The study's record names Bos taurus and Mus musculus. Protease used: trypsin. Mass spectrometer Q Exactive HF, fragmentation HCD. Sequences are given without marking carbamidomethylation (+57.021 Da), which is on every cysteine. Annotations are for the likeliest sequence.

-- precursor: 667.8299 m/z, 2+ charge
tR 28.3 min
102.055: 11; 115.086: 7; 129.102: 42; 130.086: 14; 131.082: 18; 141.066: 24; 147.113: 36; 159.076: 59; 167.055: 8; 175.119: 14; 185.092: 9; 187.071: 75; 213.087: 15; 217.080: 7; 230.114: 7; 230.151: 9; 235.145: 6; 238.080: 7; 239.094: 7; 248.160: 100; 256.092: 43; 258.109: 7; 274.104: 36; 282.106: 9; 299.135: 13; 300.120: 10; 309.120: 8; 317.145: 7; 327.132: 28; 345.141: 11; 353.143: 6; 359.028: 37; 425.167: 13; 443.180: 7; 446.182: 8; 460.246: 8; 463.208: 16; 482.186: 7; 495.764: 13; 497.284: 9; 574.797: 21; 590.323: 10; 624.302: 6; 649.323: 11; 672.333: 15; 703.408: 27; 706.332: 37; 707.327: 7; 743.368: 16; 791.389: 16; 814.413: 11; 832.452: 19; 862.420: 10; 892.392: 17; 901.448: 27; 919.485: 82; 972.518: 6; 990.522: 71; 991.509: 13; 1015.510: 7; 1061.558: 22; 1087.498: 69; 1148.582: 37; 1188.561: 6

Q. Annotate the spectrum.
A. 147.113 is y1 +K, 248.160 is y2 +T, 590.323 is y5 +RAD, 703.408 is y6 +I, 832.452 is y7 +E, 919.485 is y8 +S, 460.246 is y8^2, 990.522 is y9 +A, 495.764 is y9^2, 1061.558 is y10 +A, 1148.582 is y11 +S, 574.797 is y11^2, 187.071 is b2 +GE, 274.104 is b3 +S, 345.141 is b4 +A, 1087.498 is b11, 129.102 is y1-H2O, 130.086 is y1-NH3, 230.151 is y2-H2O, 972.518 is y9-H2O, 256.092 is b3-H2O, 327.132 is b4-H2O, 159.076 is a2, 317.145 is a4, 217.080 is internal-ES, 230.114 is internal-SAA, 102.055 is immonium E

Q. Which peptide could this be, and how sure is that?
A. GESAASEIRADTK, 99%

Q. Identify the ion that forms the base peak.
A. The peak at m/z 248.160 is y2: the last 2 residues (TK), charge 1+.

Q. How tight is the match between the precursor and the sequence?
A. m/z (calc) = 667.8310; error = -1.6 ppm.

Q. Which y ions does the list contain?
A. y1, y2, y5, y6, y7, y8, y9, y10 and y11.

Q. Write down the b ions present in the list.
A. b2, b3, b4 and b11.